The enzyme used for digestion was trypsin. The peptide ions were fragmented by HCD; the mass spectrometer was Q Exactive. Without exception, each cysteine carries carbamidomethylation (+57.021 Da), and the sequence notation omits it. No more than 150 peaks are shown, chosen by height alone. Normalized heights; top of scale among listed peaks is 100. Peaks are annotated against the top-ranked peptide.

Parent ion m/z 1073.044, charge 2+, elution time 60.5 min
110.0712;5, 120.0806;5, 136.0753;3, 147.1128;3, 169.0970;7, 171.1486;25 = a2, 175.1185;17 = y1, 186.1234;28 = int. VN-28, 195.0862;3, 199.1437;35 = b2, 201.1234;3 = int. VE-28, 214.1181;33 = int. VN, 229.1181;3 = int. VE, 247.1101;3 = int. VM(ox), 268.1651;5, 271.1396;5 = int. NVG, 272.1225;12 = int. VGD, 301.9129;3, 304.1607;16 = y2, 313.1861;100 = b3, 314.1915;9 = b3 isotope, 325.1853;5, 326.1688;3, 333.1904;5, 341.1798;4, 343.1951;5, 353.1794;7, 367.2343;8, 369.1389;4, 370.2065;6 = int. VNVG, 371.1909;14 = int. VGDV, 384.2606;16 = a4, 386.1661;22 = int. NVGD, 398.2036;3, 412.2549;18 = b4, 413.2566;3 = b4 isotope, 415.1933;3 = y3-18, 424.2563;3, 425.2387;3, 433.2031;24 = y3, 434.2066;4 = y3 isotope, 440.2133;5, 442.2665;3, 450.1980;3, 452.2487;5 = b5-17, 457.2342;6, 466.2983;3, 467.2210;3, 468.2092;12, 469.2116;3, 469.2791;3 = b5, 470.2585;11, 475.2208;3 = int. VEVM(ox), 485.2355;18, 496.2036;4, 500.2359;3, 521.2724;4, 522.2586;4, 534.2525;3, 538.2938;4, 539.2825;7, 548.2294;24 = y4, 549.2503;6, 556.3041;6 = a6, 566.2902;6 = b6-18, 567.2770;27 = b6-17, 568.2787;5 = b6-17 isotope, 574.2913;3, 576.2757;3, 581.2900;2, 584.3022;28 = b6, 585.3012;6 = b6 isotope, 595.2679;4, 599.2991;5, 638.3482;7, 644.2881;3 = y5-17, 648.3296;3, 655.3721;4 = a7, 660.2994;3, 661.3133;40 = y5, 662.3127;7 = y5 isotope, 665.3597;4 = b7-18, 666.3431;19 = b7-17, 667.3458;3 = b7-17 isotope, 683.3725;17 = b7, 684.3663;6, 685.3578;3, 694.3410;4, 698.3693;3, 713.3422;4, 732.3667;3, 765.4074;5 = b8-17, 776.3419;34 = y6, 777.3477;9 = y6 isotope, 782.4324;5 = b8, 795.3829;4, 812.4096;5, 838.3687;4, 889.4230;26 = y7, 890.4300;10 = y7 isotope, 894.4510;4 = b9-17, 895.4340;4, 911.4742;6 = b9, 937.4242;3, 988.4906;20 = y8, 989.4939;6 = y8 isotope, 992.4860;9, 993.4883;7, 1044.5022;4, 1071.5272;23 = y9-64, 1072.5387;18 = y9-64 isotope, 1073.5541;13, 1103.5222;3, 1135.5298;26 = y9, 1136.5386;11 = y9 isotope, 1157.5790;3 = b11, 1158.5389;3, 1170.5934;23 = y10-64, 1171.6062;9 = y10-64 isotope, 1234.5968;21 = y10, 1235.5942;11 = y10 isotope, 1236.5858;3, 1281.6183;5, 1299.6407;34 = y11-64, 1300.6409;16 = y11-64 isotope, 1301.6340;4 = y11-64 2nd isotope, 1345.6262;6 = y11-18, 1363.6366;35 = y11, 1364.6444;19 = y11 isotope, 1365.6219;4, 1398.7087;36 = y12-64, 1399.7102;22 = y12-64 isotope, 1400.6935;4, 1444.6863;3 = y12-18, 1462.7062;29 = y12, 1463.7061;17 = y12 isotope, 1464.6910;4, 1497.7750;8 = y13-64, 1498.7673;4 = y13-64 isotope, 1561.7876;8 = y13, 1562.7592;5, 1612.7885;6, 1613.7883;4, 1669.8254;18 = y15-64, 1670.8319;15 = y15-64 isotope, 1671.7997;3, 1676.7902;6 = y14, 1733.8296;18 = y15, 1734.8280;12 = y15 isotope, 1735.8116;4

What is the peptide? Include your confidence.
{"VVNVGDVVEVM(ox)VLDIDEER": "confident, 99%"}